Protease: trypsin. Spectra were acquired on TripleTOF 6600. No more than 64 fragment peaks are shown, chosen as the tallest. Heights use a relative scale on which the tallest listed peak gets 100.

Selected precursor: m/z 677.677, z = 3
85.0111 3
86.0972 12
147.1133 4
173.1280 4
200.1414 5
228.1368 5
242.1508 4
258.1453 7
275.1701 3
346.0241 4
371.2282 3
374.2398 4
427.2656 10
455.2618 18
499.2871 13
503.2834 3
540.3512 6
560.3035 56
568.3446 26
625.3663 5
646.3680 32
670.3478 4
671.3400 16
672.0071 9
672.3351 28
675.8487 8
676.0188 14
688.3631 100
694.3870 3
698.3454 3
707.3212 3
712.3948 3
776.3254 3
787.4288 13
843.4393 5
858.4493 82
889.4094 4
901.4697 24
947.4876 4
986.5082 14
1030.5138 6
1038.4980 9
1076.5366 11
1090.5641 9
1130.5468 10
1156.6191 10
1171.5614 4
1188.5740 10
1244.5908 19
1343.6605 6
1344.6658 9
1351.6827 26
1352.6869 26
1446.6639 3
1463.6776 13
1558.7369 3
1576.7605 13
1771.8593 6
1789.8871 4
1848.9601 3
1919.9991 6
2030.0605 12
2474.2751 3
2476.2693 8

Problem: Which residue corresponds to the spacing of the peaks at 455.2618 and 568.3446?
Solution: The interval measures 113.0828 and matches leucine or isoleucine (L/I), residue mass 113.0841.

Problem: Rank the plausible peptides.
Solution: GALGGVLGSMGTENVQGEVQK, very high

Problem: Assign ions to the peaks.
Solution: 688.3631 is y6, 560.3035 is y5, 568.3446 is b7, 901.4697 is y8, 1244.5908 is b14, 455.2618 is b6, 671.3400 is y6-NH3, 1463.6776 is y14, 787.4288 is y7, 1576.7605 is y15, 86.0972 is imm(L/I), 427.2656 is a6, 1188.5740 is y11, 1130.5468 is b13, 672.0071 is precursor-NH3³⁺, 1344.6658 is b15 M+1, 258.1453 is y2-NH3, 1343.6605 is b15, 1030.5138 is y9, 1771.8593 is y18-H2O, 540.3512 is a7, 843.4393 is b10, 625.3663 is b8, 1789.8871 is y18, 670.3478 is y6-H2O, 1171.5614 is y11-NH3, 147.1133 is y1, 242.1508 is b3, 374.2398 is y3, 503.2834 is y4, 275.1701 is y2, 1558.7369 is y15-H2O, 712.3948 is b9, 694.3870 is b9-H2O, 1446.6639 is y14-NH3
Likely also present: LYEDSVPLFNR (2+), giving 646.3680 is y5, 707.3212 is b6, 947.4876 is y8, 1076.5366 is y9